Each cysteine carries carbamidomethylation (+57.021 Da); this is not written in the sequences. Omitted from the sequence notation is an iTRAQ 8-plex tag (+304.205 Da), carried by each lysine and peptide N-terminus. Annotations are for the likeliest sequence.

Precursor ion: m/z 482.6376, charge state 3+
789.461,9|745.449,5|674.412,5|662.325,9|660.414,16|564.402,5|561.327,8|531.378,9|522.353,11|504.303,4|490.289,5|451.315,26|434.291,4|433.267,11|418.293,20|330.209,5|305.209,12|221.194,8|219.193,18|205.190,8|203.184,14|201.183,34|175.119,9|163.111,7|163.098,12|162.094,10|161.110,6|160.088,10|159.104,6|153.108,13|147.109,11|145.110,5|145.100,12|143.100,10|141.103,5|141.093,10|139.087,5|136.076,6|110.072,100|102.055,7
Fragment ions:
- 451.315: y1
- 564.402: y2
- 433.267: b1
- 561.327: b2
- 674.412: b3
- 745.449: b4
- 434.291: y1-NH3
- 110.072: immonium H
- 305.209: whole tag
Match: QQLAHLK - very high
Modified residues: only the fixed ones | Elemental formula: C51[13C]14H112N18[15N]2O16 | Matched intensity: 36% | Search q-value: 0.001 | Neutral mass: 1444.891 Da

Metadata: The biological material was derived from Homo sapiens. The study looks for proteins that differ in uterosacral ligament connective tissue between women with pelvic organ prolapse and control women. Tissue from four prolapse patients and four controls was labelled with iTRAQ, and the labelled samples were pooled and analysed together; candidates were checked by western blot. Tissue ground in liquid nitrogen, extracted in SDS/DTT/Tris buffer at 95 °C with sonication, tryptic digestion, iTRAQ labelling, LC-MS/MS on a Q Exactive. Recorded for this sample: material: uterosacral ligament connective tissue. Proteolysis: trypsin. Which instrument? Q Exactive.